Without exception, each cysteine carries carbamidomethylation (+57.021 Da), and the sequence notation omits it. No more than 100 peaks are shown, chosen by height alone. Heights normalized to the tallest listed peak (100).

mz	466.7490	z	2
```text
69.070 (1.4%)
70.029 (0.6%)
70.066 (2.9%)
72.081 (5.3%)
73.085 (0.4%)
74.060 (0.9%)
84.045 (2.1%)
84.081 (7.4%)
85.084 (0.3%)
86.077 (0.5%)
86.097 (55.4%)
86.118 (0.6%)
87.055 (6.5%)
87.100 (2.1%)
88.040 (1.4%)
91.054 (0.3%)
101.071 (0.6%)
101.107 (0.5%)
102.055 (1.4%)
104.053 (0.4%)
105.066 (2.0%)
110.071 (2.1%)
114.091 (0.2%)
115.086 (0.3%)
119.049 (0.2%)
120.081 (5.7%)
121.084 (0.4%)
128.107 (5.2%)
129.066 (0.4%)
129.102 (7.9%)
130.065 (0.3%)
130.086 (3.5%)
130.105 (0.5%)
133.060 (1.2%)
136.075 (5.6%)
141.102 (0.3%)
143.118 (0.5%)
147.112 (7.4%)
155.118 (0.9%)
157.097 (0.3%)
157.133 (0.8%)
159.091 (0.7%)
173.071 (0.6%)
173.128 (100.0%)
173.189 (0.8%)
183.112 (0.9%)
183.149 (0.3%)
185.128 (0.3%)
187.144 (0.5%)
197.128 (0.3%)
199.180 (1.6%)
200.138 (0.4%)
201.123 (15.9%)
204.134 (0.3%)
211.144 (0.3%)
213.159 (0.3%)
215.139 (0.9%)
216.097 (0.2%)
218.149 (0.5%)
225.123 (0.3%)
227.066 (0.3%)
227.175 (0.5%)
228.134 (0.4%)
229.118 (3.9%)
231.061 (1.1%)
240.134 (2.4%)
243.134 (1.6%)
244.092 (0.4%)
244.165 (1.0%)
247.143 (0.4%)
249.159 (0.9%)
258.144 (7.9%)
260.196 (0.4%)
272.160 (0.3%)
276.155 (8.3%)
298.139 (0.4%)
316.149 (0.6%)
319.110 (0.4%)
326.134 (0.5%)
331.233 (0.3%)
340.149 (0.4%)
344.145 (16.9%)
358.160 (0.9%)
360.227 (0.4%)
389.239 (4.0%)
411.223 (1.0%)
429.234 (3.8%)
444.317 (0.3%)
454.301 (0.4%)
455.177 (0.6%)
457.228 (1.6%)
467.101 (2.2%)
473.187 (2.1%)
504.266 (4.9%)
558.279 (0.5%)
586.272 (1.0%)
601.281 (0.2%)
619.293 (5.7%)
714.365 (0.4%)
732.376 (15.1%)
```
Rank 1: SILDDIEK
How sure: high, 99%
Alternatives: -
Matched intensity: 81% | Bond coverage: 6 of 7 | Observed mass: 931.483 Da | Order not fixed by the main ion series: S1-I2
Annotation: 147.112 y1; 276.155 y2; 389.239 y3; 504.266 y4; 619.293 y5; 732.376 y6; 201.123 b2; 429.234 b4; 129.102 y1-H2O; 130.086 y1-NH3; 258.144 y2-H2O; 601.281 y5-H2O; 714.365 y6-H2O; 183.112 b2-H2O; 411.223 b4-H2O; 173.128 a2; 199.180 int(IL-CO); 215.139 int(IE-CO); 225.123 int(IE-H2O); 227.175 int(IL); 229.118 int(LD); 231.061 int(DD); 243.134 int(IE); 340.149 int(DIE-H2O); 344.145 int(LDD); 358.160 int(DIE); 457.228 int(ILDD); 473.187 int(DDIE); 84.045 imm. E-H2O; 84.081 imm. K-NH3; 86.097 imm. L/I; 88.040 imm. D; 101.107 imm. K; 102.055 imm. E; 85.084 imm. K-NH3 iso1; 87.100 imm. L/I iso1; 130.105 y1-H2O iso1

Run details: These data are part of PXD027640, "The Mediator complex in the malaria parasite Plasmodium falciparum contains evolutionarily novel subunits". The sample under study is from Plasmodium falciparum 3D7. The study asks whether Plasmodium falciparum has a Mediator complex. It identifies interaction partners of the conserved Mediator subunit PfMed31 by co-immunoprecipitation of HA-tagged PfMed31 from parasites, followed by mass spectrometry. Only one pull-down run is deposited. Experimental condition: strain: 3D7; genotype: PfMed31 HA-tagged; treatment: bait: PfMed31-HA. Proteins were digested with trypsin. Instrument of acquisition: Q Exactive.